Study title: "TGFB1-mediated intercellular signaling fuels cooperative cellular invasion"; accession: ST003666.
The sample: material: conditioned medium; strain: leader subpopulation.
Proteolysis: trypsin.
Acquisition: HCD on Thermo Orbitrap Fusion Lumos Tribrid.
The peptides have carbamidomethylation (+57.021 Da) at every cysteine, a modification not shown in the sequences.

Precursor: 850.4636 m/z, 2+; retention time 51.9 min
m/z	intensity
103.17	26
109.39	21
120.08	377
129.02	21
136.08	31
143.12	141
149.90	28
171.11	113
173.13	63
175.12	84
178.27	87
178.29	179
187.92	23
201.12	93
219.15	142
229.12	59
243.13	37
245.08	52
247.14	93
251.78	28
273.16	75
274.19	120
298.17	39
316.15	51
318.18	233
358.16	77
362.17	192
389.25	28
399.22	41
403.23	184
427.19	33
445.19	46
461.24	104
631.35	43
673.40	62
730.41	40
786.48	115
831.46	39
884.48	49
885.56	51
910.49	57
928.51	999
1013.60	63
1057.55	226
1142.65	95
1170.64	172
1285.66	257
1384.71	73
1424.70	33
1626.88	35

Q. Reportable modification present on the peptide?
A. The answer is no.

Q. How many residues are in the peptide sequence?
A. 16 residues long.

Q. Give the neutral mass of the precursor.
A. 1698.913 Da, which is the difference m/z − 1.00728 multiplied by 2.

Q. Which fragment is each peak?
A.
- 786.48: y8
- 461.24: y5
- 1142.65: y11
- 201.12: b2
- 175.12: y1
- 173.13: a2
- 1013.60: y10
- 673.40: y7
- 316.15: b3
- 885.56: y9
- 445.19: b4
- 427.19: b4-H2O

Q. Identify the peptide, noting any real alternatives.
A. SLDEIEQVILVGGATR
Estimated probability: 99%
Next best: none close

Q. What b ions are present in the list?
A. b2, b3 and b4.

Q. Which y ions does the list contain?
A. y1, y5, y7, y8, y9, y10 and y11.

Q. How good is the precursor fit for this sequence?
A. The deviation from the calculated m/z of 850.4649 is -1.5 ppm.

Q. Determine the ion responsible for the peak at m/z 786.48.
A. m/z 786.48 is labelled y8, which refers to the last 8 residues (ILVGGATR), charge 1+.